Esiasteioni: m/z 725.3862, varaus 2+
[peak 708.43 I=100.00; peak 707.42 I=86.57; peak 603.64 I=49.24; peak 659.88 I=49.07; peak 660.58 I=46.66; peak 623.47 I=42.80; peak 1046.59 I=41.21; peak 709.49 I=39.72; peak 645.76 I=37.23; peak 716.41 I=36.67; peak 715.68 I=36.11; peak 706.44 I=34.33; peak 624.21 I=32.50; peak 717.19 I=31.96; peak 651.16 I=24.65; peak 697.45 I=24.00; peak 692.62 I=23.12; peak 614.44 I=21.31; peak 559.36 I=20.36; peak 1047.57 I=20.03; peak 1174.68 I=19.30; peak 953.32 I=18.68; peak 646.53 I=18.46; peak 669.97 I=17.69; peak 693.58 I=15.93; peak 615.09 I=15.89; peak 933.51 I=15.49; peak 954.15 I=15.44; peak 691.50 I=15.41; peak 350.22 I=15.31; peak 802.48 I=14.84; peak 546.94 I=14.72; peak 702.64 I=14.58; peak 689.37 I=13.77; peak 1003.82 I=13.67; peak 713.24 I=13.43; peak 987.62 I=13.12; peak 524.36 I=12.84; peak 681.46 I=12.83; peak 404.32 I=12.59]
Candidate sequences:
1. SFDLGKGEVIKAW, probability 0.99
Calculated monoisotopic mass: 1448.7664 Da | Mass error: -5.9 ppm | Intensity explained: 21% | Taxon: Homo sapiens
Peak assignments:
[peak 708.43 I=100.00 = ?; peak 707.42 I=86.57 = ?; peak 603.64 I=49.24 = ?; peak 659.88 I=49.07 = ?; peak 660.58 I=46.66 = ?; peak 623.47 I=42.80 = b12^2; peak 1046.59 I=41.21 = b10; peak 709.49 I=39.72 = ?; peak 645.76 I=37.23 = ?; peak 716.41 I=36.67 = p-H2O^2; peak 715.68 I=36.11 = ?; peak 706.44 I=34.33 = ?; peak 624.21 I=32.50 = ?; peak 717.19 I=31.96 = ?; peak 651.16 I=24.65 = ?; peak 697.45 I=24.00 = ?; peak 692.62 I=23.12 = ?; peak 614.44 I=21.31 = ?; peak 559.36 I=20.36 = ?; peak 1047.57 I=20.03 = b10 13C; peak 1174.68 I=19.30 = b11; peak 953.32 I=18.68 = ?; peak 646.53 I=18.46 = ?; peak 669.97 I=17.69 = ?; peak 693.58 I=15.93 = ?; peak 615.09 I=15.89 = ?; peak 933.51 I=15.49 = b9; peak 954.15 I=15.44 = ?; peak 691.50 I=15.41 = ?; peak 350.22 I=15.31 = b3; peak 802.48 I=14.84 = y7; peak 546.94 I=14.72 = ?; peak 702.64 I=14.58 = ?; peak 689.37 I=13.77 = ?; peak 1003.82 I=13.67 = ?; peak 713.24 I=13.43 = ?; peak 987.62 I=13.12 = y9; peak 524.36 I=12.84 = ?; peak 681.46 I=12.83 = ?; peak 404.32 I=12.59 = y3]

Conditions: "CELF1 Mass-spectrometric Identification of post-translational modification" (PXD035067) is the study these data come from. The biological material was derived from Homo sapiens. Conditions of this sample: strain: MCF-10A; material: cells, GFP-CELF1 immunoprecipitate gel band; genotype: overexpression of GFP-tagged wild-type CELF1; extract: chymotrypsin digest. Digestion was done with chymotrypsin. Instrument and fragmentation method: Orbitrap Fusion Lumos, CID. Fragment m/z values are accurate only to about 0.5.